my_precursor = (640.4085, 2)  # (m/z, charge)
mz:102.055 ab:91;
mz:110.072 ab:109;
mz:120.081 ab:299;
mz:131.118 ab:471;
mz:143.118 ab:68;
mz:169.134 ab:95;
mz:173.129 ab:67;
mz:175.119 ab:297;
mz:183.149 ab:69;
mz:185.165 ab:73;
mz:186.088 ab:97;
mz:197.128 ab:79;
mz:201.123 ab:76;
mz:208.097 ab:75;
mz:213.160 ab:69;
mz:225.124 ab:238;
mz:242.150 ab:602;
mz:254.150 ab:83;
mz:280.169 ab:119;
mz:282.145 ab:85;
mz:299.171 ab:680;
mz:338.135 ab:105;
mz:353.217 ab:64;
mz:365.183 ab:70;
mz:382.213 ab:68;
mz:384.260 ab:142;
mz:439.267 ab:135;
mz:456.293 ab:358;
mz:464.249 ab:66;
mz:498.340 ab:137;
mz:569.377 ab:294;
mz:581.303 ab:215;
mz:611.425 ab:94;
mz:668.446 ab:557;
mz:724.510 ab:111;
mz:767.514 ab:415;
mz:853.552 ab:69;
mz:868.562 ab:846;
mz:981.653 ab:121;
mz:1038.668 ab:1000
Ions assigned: y10 1038.668 | y8 868.562 | b3 299.171 | b2 242.150 | y6 668.446 | y7 767.514 | y4 456.293 | y1 175.119 | y5 569.377 | b2-NH3 225.124 | y7++ 384.260 | y4-NH3 439.267 | y9 981.653 | QG internal 186.088 | b3-NH3 282.145 | TV internal 201.123 | VL-CO internal 185.165 | VL internal 213.160 | TV-CO internal 173.129
Top hit: LQGLTVVLPLAR (confidence 99%)
PTMs: none; Molecular formula: C59H106N16O15; Calculated mass: 1278.8024 Da; Cleavages seen: 8 of 11; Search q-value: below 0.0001; Organism: Frankia alni; Measured neutral mass: 1278.802 Da; Residues the ladder does not order: L1-Q2, P9-A11
Likely co-fragmented peptide: EPEAEILPLLR (2+, m/z 640.37): y4 498.340 | y5 611.425 | y6 724.510 | y7 853.552

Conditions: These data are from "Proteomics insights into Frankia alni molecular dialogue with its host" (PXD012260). Sample from Frankia alni ACN14a. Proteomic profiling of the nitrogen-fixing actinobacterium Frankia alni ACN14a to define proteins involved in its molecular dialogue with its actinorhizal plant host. Conditions of this sample: strain: ACN14a. Proteolytic enzyme: trypsin. The peptides were measured on Q Exactive.